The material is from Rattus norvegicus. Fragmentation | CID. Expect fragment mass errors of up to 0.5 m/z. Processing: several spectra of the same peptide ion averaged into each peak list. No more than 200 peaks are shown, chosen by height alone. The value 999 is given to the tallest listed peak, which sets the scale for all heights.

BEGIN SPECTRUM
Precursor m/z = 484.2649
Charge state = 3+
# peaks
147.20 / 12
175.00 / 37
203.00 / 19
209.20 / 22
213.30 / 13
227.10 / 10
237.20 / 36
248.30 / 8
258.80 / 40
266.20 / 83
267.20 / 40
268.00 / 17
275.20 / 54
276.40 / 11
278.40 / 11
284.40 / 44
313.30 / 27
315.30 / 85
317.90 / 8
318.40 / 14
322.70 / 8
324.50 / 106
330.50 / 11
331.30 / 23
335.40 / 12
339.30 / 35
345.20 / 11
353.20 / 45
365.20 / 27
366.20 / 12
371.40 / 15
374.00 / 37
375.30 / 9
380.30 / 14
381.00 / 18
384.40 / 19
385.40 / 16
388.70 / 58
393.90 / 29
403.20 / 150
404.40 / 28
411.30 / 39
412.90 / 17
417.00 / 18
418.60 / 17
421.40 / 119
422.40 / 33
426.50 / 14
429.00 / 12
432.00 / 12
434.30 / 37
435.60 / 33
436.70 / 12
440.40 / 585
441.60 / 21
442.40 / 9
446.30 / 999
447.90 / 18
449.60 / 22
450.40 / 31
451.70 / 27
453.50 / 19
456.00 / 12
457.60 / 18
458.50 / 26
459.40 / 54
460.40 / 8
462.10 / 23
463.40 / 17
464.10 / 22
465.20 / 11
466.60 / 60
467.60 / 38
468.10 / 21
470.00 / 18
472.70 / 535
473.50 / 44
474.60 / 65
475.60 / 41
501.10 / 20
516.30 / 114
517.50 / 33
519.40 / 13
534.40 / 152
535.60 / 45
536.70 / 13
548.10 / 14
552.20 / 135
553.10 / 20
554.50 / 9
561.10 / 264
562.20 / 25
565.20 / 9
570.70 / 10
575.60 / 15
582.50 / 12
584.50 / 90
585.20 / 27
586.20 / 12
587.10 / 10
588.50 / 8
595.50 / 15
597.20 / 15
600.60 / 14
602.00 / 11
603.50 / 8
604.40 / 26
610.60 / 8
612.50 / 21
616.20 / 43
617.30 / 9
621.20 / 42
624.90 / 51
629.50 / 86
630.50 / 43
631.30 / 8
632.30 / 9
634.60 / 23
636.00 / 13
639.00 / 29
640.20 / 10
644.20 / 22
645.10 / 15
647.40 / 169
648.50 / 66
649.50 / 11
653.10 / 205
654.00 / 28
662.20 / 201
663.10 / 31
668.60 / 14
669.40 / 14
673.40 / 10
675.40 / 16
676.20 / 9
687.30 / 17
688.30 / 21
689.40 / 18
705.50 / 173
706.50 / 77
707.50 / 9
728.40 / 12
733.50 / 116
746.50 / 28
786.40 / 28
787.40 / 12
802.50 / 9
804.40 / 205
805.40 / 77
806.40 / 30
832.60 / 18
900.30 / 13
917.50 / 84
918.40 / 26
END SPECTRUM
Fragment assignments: 421.40: y3; 534.40: y4; 647.40: y5; 324.50: y5^2; 746.50: y6; 561.10: y9^2; 624.90: y10^2; 446.30: y11^3; 331.30: b3; 705.50: b6; 353.20: b6^2; 804.40: b7; 917.50: b8; 584.50: b10^2; 653.10: b11^2; 266.20: y2-H2O; 629.50: y5-H2O; 422.40: y3+i; 535.60: y4+i; 648.50: y5+i; 706.50: b6+i; 805.40: b7+i; 918.40: b8+i
Potential peptides: {"DSKSTWVILHHK": "confident"}
Molecular formula: C66H103N19O18
Monoisotopic mass: 1449.7728 Da
Explained intensity: 42%